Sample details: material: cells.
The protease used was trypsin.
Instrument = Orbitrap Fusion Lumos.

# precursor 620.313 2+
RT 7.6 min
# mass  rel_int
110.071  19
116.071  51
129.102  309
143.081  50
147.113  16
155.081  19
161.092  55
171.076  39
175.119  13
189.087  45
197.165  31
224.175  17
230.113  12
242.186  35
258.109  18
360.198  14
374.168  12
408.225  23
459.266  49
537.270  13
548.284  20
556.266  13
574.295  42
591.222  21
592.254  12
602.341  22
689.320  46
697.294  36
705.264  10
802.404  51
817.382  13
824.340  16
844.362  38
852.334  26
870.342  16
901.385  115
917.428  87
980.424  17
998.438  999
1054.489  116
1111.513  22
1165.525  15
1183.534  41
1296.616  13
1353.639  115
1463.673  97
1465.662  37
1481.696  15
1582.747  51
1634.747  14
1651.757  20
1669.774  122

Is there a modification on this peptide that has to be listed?
Yes, the peptide is modified: carbamidomethylation on C6.

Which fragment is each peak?
- 147.11: y1
- 408.23: y4
- 537.27: y5
- 697.29: y6
- 844.36: y7
- 901.39: y8
- 998.44: y9
- 1111.51: y10
- 556.27: y10^2+
- 242.19: b2
- 129.10: y1-18
- 980.42: y9-18
- 224.18: b2-18
- 155.08: internal PG
- 591.22: internal PGFC[Carbamidomethyl]E

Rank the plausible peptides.
KIPGFC[Carbamidomethyl]EGGFK (prob. 99%)

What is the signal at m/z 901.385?
The identity of the m/z 901.385 peak is y8: the last 8 residues (GFCEGGFK), charge 1+.

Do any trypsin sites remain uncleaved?
1; cleavage was missed after K1.

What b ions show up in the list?
b2.

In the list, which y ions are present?
y1, y4, y5, y6, y7, y8, y9 and y10.